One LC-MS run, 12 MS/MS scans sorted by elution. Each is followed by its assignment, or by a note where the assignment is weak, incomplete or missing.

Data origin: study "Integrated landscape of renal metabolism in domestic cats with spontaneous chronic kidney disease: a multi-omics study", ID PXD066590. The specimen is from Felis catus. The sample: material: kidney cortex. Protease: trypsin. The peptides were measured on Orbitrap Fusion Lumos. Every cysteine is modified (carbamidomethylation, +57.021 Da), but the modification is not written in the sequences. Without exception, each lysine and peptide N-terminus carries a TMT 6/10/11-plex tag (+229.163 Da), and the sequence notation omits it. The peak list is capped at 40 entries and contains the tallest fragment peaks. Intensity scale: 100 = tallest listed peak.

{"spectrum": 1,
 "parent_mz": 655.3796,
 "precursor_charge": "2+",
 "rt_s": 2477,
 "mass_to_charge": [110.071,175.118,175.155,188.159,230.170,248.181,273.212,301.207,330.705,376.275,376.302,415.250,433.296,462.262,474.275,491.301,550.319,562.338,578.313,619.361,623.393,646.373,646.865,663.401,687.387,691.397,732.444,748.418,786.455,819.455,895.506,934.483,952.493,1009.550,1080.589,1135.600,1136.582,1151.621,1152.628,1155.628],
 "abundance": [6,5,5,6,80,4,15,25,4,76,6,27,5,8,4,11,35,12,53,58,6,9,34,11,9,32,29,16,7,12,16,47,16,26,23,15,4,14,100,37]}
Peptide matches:
1. ANYIGADK: 99%
Modifications: only the fixed ones
Intensity explained: 69%
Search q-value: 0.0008
Assignments: 230.170 tag ion, 273.212 a1, 301.207 b1, 376.275 y1, 415.250 b2, 474.275 y2-NH3, 491.301 y2, 550.319 a3, 562.338 y3, 578.313 b3, 619.361 y4, 646.373 parent-H2O 2+, 646.865 parent-NH3 2+, 663.401 a4, 691.397 b4, 732.444 y5, 748.418 b5, 819.455 b6, 895.506 y6, 934.483 b7, 1009.550 y7

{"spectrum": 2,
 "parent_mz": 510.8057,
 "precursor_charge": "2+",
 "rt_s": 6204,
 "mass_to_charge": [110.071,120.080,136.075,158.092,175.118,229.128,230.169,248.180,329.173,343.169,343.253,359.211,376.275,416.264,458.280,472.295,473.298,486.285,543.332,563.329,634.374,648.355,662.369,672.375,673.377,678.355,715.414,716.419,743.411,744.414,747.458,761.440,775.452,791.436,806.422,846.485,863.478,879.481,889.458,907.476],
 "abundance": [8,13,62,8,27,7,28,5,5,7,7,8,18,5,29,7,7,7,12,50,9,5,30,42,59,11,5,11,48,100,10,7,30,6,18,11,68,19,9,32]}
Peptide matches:
1. IDFGLAR: 80%
2. LDFGLAR: 15%
The sequence fits with Ile and with Leu.
Assignments (top candidate): 120.080 imm(F), 158.092 y1-NH3, 175.118 y1, 229.128 y2-NH3, 230.169 tag ion, 343.253 b1, 416.264 y4, 458.280 b2, 563.329 y5, 634.374 a4, 662.369 b4, 678.355 y6, 747.458 a5, 775.452 b5, 846.485 b6

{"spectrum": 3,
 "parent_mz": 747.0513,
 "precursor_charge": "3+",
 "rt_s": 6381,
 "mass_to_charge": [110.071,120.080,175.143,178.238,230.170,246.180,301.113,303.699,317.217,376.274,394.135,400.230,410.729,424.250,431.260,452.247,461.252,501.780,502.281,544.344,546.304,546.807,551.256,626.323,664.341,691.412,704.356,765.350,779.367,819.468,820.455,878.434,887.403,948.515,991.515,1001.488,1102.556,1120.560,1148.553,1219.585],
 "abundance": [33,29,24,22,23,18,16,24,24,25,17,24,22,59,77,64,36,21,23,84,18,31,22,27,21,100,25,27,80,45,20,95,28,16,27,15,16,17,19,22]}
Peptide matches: not identified

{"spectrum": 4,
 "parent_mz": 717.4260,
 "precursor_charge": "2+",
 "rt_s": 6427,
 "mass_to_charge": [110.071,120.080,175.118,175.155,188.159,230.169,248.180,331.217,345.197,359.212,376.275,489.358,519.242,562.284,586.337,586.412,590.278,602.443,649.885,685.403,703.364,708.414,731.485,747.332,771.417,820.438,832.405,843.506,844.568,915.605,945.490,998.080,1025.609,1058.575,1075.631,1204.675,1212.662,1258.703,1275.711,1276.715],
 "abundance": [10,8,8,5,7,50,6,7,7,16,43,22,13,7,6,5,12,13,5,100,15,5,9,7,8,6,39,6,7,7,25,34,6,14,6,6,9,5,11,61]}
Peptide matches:
1. ECALEIIK: 99%
Modifications: only the fixed ones
Intensity explained: 49%
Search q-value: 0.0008
Assignments: 230.169 tag ion, 331.217 a1, 359.212 b1, 376.275 y1, 489.358 y2, 519.242 b2, 562.284 a3, 590.278 b3, 602.443 y3, 703.364 b4, 708.414 parent-H2O 2+, 731.485 y4, 832.405 b5, 844.568 y5, 915.605 y6, 945.490 b6, 1058.575 b7, 1075.631 y7

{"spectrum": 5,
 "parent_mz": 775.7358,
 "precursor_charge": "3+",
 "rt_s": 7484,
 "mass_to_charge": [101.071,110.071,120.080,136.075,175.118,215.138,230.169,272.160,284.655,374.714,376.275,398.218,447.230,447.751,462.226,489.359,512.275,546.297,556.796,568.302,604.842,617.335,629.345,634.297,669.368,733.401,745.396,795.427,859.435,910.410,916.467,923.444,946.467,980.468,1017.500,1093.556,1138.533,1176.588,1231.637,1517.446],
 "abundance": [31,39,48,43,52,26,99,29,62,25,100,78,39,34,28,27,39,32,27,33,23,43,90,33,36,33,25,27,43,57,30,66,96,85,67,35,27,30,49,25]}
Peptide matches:
1. LGNDFM[Oxidation]GITLASNQAVSNAR with an M+1 precursor: 99%
Modifications: oxidation on M6
Intensity explained: 58%
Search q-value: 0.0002
Assignments: 101.071 imm(Q), 120.080 imm(F), 175.118 y1, 215.138 internal IT, 230.169 tag ion, 272.160 internal GIT, 447.230 y4, 546.297 y5, 556.796 y11-H2O 2+, 617.335 y6, 629.345 b4, 745.396 y7, 859.435 y8, 916.467 b7-CH4SO, 923.444 b6, 946.467 y9, 980.468 b7, 1017.500 y10, 1093.556 b8, 1176.588 b9-H2O, 1231.637 y12

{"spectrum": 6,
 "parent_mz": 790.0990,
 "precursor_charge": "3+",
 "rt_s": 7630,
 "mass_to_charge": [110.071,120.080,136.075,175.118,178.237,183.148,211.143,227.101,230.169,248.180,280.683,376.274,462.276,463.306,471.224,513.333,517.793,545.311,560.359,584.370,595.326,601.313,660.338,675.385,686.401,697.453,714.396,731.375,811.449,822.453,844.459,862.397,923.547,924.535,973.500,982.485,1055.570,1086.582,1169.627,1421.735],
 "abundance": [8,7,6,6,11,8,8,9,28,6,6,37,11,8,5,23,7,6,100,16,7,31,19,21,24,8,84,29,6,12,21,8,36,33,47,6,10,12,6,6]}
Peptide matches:
1. SLDDALELTEQPELAHK with an M+1 precursor: 99%
Modifications: only the fixed ones
Intensity explained: 47%
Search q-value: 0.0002
Assignments: 110.071 imm(H), 230.169 tag ion, 376.274 y1, 462.276 y6 2+, 513.333 y2, 517.793 y7-NH3 2+, 545.311 b3, 584.370 y3, 660.338 b4, 697.453 y4, 731.375 b5, 844.459 b6, 923.547 y6, 924.535 y6 isotope, 973.500 b7, 1086.582 b8, 1169.627 b9-H2O

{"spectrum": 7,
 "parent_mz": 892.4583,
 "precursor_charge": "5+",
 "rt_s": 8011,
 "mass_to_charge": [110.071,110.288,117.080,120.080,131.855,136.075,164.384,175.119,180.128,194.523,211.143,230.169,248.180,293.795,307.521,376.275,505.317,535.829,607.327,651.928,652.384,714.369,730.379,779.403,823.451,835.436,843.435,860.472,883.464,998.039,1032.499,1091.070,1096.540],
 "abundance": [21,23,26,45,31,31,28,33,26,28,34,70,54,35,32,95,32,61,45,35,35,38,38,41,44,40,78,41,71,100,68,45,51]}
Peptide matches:
1. VYN[Deamidated]LDFNPPHVHGIDDITGEPLVQQEDDKPEAVAAR: 85%
Modifications: deamidation on N3
Intensity explained: 54%
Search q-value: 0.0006
Assignments: 110.071 imm(H), 120.080 imm(F), 136.075 imm(Y), 175.119 y1, 211.143 internal PL, 230.169 tag ion, 535.829 y8 2+, 607.327 b3, 714.369 b10 2+, 779.403 y12 2+, 835.436 b5, 843.435 y13 2+, 998.039 y16 2+, 1032.499 b16 2+, 1091.070 y18 2+, 1096.540 b7

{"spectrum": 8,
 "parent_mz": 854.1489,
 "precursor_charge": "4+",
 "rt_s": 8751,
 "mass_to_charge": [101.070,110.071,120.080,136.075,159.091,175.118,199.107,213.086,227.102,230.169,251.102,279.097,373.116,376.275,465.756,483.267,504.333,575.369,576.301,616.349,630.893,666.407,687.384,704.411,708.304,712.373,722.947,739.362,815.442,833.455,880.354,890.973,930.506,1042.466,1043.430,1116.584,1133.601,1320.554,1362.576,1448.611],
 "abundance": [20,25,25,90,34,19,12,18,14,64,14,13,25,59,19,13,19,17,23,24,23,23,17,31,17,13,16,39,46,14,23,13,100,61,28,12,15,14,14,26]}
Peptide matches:
1. SQMYSTDYDQILPDCYSWPEEAQK with an M+1 precursor: 99%
Modifications: only the fixed ones
Intensity explained: 73%
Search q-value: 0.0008
Assignments: 101.070 imm(Q), 136.075 imm(Y), 159.091 imm(W), 199.107 internal PE-CO, 213.086 internal PD, 227.102 internal PE, 230.169 tag ion, 251.102 internal YS, 279.097 internal DY, 373.116 internal PDC, 376.275 y1, 465.756 y6 2+, 504.333 y2, 575.369 y3, 576.301 b3, 687.384 y4-NH3, 704.411 y4, 739.362 b4, 815.442 y5-H2O, 833.455 y5, 930.506 y6, 1042.466 b7, 1116.584 y7, 1320.554 b9, 1448.611 b10

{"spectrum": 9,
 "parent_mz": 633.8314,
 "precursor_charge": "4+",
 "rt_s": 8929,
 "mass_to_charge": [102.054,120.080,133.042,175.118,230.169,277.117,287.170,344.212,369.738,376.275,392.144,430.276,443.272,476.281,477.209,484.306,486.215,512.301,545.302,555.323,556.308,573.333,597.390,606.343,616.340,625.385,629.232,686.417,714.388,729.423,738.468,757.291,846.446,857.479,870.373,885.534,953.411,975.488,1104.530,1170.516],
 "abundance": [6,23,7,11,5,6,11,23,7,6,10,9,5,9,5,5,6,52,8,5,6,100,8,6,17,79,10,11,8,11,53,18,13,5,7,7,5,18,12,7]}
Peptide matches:
1. NPAIIFEDANLEECIPTTVR with an M+1 precursor: 99%
Modifications: only the fixed ones
Intensity explained: 78%
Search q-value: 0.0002
Assignments: 102.054 imm(E), 120.080 imm(F), 133.042 imm(C(cam)), 175.118 y1, 230.169 tag ion, 277.117 internal FE, 287.170 y5 2+, 344.212 b1, 392.144 internal FED, 476.281 y4, 484.306 a3, 486.215 internal NLEE, 512.301 b3, 555.323 y5-H2O, 556.308 y5-NH3, 573.333 y5, 597.390 a4, 625.385 b4, 686.417 y6, 738.468 b5, 846.446 y7, 885.534 b6, 975.488 y8, 1104.530 y9

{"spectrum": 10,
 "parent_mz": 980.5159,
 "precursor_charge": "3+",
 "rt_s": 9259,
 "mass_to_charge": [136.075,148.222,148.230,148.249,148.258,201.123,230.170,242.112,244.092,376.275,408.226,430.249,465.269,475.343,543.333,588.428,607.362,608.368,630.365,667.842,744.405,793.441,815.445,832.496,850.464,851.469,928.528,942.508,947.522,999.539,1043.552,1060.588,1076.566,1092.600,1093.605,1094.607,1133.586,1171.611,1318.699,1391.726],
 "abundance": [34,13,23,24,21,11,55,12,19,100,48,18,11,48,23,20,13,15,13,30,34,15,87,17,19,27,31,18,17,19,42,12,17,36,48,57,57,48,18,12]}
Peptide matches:
1. AEISNAIDQYVTGTIGEDEDLVK with an M+1 precursor: 99%
Modifications: only the fixed ones
Intensity explained: 58%
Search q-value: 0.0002
Assignments: 136.075 imm(Y), 201.123 internal IS, 230.170 tag ion, 244.092 internal DQ, 376.275 y1, 430.249 b2, 475.343 y2, 543.333 b3, 588.428 y3, 630.365 b4, 744.405 b5, 815.445 b6, 832.496 y5, 928.528 b7, 947.522 y6, 1043.552 b8, 1076.566 y7, 1133.586 y8, 1171.611 b9

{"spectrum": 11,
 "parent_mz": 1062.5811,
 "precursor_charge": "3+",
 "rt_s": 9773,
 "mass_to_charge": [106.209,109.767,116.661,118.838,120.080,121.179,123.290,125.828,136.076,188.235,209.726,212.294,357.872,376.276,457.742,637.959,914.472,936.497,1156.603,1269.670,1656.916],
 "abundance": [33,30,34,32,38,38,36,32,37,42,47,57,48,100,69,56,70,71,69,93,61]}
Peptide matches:
1. QDDVVQLELPVTEAQQLLSACLEK with an M+1 precursor: 60%
Assignments: 376.276 y1, 914.472 b6, 936.497 y6, 1156.603 b8, 1269.670 b9

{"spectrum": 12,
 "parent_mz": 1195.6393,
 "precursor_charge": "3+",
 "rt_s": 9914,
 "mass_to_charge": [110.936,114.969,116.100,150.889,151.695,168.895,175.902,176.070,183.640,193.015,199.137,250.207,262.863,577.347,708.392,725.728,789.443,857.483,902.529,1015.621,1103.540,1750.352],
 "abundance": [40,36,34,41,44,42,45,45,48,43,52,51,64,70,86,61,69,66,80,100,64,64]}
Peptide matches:
1. QFGNILILSGDVNLAESDLAYTQAIMGSGK with an M+1 precursor: 55%
Assignments: 577.347 y4, 708.392 y5, 789.443 b5, 902.529 b6, 1015.621 b7